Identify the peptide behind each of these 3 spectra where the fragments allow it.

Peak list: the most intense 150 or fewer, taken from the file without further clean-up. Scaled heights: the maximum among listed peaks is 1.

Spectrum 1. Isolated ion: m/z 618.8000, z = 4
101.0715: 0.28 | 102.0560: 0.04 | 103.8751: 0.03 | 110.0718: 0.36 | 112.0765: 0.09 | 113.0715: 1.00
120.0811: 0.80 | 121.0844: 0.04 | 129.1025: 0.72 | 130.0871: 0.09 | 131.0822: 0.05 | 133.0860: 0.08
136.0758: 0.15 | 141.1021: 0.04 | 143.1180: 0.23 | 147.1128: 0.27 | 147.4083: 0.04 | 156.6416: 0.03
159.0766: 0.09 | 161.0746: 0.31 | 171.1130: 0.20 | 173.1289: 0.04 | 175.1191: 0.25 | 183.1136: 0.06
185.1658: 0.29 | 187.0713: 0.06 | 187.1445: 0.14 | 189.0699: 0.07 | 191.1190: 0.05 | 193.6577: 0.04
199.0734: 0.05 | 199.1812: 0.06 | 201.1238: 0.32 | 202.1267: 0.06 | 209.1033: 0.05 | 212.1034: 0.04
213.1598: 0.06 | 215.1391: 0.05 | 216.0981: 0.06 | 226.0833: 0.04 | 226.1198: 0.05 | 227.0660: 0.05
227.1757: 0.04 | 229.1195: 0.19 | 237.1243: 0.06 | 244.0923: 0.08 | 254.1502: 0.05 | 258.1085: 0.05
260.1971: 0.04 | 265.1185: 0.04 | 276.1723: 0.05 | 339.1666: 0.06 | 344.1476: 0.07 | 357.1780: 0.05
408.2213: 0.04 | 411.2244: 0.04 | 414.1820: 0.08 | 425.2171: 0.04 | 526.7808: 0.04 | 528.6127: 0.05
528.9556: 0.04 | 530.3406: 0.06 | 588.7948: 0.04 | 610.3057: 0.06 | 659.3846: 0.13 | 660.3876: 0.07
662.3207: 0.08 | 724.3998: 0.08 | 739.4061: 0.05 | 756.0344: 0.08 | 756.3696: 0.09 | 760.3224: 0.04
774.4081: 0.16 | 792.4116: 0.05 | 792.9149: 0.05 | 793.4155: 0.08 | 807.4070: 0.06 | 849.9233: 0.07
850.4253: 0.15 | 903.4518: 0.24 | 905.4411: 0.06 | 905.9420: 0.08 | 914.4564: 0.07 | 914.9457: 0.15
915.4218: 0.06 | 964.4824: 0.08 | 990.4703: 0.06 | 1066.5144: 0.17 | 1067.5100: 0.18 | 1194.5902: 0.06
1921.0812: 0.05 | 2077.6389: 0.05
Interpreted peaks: 175.1191 (y1 +R), 530.3406 (y4 +INK), 659.3846 (y5 +E), 774.4081 (y6 +D), 903.4518 (y7 +E), 1066.5144 (y8 +Y), 792.4116 (y12^2+), 528.6127 (y12^3+), 849.9233 (y13^2+ +D), 914.4564 (y14^2+ +E), 189.0699 (b2 +GM), 588.7948 (y9-H2O^2+), 905.4411 (y14-H2O^2+), 905.9420 (y14-NH3^2+), 161.0746 (a2), 344.1476 (internal-VED), 357.1780 (internal-QDL), 101.0715 (Imm-Q), 102.0560 (Imm-E), 120.0811 (Imm-F), 136.0758 (Imm-Y), 121.0844 (Imm-F iso1), 660.3876 (y5 iso1), 792.9149 (y12^2+ iso1), 793.4155 (y12^2+ iso2), 850.4253 (y13^2+ iso1), 1067.5100 (y8 iso1)
Likeliest peptide: GMQDLVEDFKNKYEDEINKR with an M+1 precursor
ID confidence: 55%
Other contenders: GMQ[Deamidated]DLVEDFKNKYEDEINKR 20%; GMQDLVEDFKN[Deamidated]KYEDEINKR 15%
From protein: Keratin, type II cytoskeletal 6A (KRT6A, P02538)

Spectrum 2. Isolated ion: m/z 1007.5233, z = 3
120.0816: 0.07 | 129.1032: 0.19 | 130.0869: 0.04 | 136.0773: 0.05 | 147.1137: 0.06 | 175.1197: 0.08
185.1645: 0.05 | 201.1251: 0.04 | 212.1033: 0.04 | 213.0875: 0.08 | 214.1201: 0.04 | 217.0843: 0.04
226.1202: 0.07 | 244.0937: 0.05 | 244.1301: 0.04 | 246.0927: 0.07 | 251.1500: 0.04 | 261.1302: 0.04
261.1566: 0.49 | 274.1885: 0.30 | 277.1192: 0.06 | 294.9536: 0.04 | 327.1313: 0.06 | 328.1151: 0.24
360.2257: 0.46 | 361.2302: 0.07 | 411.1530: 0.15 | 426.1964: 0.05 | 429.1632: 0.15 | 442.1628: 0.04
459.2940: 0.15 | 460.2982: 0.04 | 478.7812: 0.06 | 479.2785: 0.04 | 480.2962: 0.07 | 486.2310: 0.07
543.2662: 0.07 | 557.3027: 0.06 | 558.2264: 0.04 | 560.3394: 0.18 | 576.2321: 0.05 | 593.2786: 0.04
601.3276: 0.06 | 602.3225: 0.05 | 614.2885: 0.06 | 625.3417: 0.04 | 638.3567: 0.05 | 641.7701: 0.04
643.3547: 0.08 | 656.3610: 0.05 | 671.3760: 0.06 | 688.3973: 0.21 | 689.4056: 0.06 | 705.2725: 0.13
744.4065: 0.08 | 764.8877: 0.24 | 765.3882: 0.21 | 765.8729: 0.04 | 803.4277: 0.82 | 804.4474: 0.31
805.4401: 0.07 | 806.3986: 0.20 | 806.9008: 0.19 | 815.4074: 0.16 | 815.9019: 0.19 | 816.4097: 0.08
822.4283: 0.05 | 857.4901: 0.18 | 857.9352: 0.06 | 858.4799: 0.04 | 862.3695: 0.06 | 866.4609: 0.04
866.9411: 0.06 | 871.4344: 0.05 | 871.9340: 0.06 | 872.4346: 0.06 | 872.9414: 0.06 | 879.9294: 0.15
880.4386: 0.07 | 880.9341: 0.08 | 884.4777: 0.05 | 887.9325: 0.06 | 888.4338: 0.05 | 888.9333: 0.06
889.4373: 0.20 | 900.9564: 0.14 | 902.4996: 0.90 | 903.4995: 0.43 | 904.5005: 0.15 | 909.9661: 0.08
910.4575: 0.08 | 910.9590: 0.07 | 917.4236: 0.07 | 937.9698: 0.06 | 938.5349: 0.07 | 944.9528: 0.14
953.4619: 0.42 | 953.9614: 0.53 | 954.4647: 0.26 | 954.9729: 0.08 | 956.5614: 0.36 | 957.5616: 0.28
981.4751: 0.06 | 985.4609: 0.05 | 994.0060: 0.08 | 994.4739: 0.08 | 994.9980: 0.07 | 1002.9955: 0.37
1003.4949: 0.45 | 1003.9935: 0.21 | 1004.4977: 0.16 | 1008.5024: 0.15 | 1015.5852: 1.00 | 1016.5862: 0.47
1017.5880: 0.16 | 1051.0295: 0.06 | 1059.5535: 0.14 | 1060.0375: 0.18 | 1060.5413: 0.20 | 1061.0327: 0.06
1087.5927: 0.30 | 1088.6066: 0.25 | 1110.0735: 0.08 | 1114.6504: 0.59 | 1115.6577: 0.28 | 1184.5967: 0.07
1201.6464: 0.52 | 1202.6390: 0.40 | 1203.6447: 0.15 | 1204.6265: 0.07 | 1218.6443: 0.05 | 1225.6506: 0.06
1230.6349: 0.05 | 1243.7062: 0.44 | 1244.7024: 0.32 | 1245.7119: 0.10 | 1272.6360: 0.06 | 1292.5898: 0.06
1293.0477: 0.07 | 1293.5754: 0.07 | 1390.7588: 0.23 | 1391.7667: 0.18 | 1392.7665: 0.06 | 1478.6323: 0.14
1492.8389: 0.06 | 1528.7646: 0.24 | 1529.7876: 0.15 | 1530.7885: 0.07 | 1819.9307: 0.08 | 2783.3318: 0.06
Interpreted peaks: 147.1137 (y1 +K), 261.1566 (y2 +N), 360.2257 (y3 +V), 459.2940 (y4 +V), 560.3394 (y5 +T), 688.3973 (y6 +Q), 803.4277 (y7 +D), 902.4996 (y8 +V), 1015.5852 (y9 +L), 1114.6504 (y10 +V), 1243.7062 (y11 +E), 1390.7588 (y12 +F), 909.9661 (y16^2+), 480.2962 (b4), 643.3547 (b5 +Y), 744.4065 (b6 +T), 857.4901 (b7 +L), 956.5614 (b8 +V), 478.7812 (b8^2+), 1087.5927 (b9 +M), 1201.6464 (b10 +N), 601.3276 (b10^2+), 1528.7646 (b13 +PDD), 764.8877 (b13^2+), 815.4074 (b14^2+ +T), 888.9333 (b15^2+ +F), 953.4619 (b16^2+ +E), 1002.9955 (b17^2+ +V), 129.1032 (y1-H2O), 130.0869 (y1-NH3), 244.1301 (y2-NH3), 671.3760 (y6-NH3), 884.4777 (y8-H2O), 900.9564 (y16-H2O^2+), 625.3417 (b5-H2O), 806.3986 (b14-H2O^2+), 879.9294 (b15-H2O^2+), 944.9528 (b16-NH3^2+), 994.4739 (b17-NH3^2+), 1051.0295 (b18-NH3^2+), 1272.6360 (b22-NH3^2+), 201.1251 (internal-TV), 212.1033 (internal-NP), 213.0875 (internal-PD), 214.1201 (internal-VN), 217.0843 (internal-DT), 244.0937 (internal-DQ), 246.0927 (internal-MN), 251.1500 (internal-HL), 277.1192 (internal-FE), 327.1313 (internal-NPD), 328.1151 (internal-PDD), 429.1632 (internal-PDDT), 576.2321 (internal-PDDTF), 705.2725 (internal-PDDTFE), 120.0816 (Imm-F), 136.0773 (Imm-Y), 361.2302 (y3 iso1), 460.2982 (y4 iso1), 479.2785 (b8^2+ iso1), 689.4056 (y6 iso1), 765.3882 (b13^2+ iso1), 806.9008 (b14-H2O^2+ iso1), 815.9019 (b14^2+ iso1), 816.4097 (b14^2+ iso2), 880.4386 (b15-H2O^2+ iso1), 880.9341 (b15-H2O^2+ iso2), 889.4373 (b15^2+ iso1), 903.4995 (y8 iso1), 904.5005 (y8 iso2), 953.9614 (b16^2+ iso1), 954.4647 (b16^2+ iso2), 954.9729 (b16^2+ iso3), 957.5616 (b8 iso1), 1003.4949 (b17^2+ iso1), 1003.9935 (b17^2+ iso2), 1004.4977 (b17^2+ iso3), 1016.5862 (y9 iso1), 1017.5880 (y9 iso2), 1115.6577 (y10 iso1), 1244.7024 (y11 iso1), 1245.7119 (y11 iso2), 1391.7667 (y12 iso1), 1392.7665 (y12 iso2)
Likeliest peptide: KTHLYTLVMNPDDTFEVLVDQTVVNK with an M+1 precursor
ID confidence: 90%
Other contenders: none close
Monoisotopic mass: 3018.5372 Da
Share of listed intensity explained: 74%
From protein: Calmegin (CLGN, O14967)
Order not fixed by the main ion series: K1-L4, P11-D13

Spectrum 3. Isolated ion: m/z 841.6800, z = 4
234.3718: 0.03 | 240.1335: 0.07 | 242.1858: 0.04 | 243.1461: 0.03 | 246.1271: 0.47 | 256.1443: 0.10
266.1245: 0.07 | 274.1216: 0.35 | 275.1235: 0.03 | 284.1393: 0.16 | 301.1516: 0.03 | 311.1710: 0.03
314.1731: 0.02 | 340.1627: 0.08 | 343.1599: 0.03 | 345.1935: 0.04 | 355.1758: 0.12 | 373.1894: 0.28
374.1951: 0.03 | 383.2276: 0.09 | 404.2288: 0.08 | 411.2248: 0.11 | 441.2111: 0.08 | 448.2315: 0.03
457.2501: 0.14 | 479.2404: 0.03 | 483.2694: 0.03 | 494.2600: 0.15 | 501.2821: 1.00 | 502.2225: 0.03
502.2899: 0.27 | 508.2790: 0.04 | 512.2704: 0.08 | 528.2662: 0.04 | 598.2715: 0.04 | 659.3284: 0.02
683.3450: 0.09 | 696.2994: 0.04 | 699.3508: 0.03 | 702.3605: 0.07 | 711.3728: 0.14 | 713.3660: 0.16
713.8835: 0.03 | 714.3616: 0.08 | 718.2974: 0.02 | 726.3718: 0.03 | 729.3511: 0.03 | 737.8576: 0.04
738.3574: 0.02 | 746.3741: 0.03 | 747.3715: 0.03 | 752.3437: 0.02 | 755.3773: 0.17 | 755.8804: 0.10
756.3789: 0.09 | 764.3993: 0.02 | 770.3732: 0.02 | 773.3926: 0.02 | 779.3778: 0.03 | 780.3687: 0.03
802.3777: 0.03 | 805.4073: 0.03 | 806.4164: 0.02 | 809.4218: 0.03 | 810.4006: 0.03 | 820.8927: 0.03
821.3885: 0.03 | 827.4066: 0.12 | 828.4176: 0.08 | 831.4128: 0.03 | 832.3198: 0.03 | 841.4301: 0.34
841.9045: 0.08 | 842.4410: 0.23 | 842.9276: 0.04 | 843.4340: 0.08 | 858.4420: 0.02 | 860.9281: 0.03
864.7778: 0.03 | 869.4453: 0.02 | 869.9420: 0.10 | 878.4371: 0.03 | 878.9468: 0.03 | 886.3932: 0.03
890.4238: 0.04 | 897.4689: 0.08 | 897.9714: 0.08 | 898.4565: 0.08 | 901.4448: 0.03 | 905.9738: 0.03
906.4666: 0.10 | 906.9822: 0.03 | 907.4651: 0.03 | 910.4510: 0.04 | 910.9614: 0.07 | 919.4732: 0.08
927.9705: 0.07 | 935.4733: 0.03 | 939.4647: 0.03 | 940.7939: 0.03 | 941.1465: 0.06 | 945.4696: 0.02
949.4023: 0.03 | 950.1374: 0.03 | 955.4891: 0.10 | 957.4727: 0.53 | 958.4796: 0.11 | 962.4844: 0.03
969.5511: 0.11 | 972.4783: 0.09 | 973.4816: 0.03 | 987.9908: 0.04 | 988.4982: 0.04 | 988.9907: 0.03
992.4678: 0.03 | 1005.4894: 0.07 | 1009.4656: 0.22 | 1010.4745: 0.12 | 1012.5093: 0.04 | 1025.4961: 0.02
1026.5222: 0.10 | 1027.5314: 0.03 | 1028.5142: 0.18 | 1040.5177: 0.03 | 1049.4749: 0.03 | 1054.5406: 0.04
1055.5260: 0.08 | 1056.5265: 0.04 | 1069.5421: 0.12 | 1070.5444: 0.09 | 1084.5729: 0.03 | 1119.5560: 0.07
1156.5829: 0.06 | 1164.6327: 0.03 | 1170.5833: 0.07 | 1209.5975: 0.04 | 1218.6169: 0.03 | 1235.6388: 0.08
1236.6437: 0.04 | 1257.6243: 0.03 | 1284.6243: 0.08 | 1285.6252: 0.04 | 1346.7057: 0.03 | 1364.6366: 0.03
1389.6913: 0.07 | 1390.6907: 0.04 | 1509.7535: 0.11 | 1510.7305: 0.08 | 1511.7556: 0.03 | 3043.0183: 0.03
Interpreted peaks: 404.2288 (y3 +WAK), 501.2821 (y4 +P), 713.3660 (y6 +PD), 827.4066 (y7 +N), 955.4891 (y8 +K), 1012.5093 (y9 +G), 1069.5421 (y10 +G), 1170.5833 (y11 +T), 1284.6243 (y12 +N), 1509.7535 (y14 +PQ), 755.3773 (y14^2+), 919.4732 (y17^2+ +QTV), 987.9908 (y18^2+ +H), 274.1216 (b2 +C[Carbamidomethyl]L), 373.1894 (b3 +V), 502.2225 (b4 +E), 802.3777 (b7 +KGD), 901.4448 (b8 +V), 972.4783 (b9 +A), 1119.5560 (b10 +F), 1218.6169 (b11 +V), 1389.6913 (b12 +K[Carbamyl]), 878.4371 (b15^2+ +HQT), 927.9705 (b16^2+ +V), 1040.5177 (b18^2+ +PQ), 483.2694 (y4-H2O), 746.3741 (y14-H2O^2+), 910.4510 (y17-H2O^2+), 910.9614 (y17-NH3^2+), 355.1758 (b3-H2O), 869.4453 (b15-H2O^2+), 869.9420 (b15-NH3^2+), 246.1271 (a2), 345.1935 (a3), 243.1461 (internal-KN), 256.1443 (internal-PW-CO), 266.1245 (internal-HQ), 284.1393 (internal-PW), 301.1516 (internal-KGD), 340.1627 (internal-PQN), 343.1599 (internal-GDVA), 441.2111 (internal-PQNT), 275.1235 (b2 iso1), 374.1951 (b3 iso1), 502.2899 (y4 iso1), 755.8804 (y14^2+ iso1), 756.3789 (y14^2+ iso2), 878.9468 (b15^2+ iso1), 973.4816 (b9 iso1), 988.4982 (y18^2+ iso1), 1070.5444 (y10 iso1), 1285.6252 (y12 iso1), 1390.6907 (b12 iso1)
Likeliest peptide: C[Carbamidomethyl]LVEKGDVAFVK[Carbamyl]HQTVPQNTGGKNPDPWAK
ID confidence: 99%
Other contenders: none close
Monoisotopic mass: 3362.6830 Da
Share of listed intensity explained: 48%
From protein: Serotransferrin (TF, P02787)
Order not fixed by the main ion series: C1-L2, K5-D7, Q14-T15, P17-Q18, P25-D26, W28-K30

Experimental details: The material is from Homo sapiens. The digestion used trypsin. Peptide fragmentation: HCD.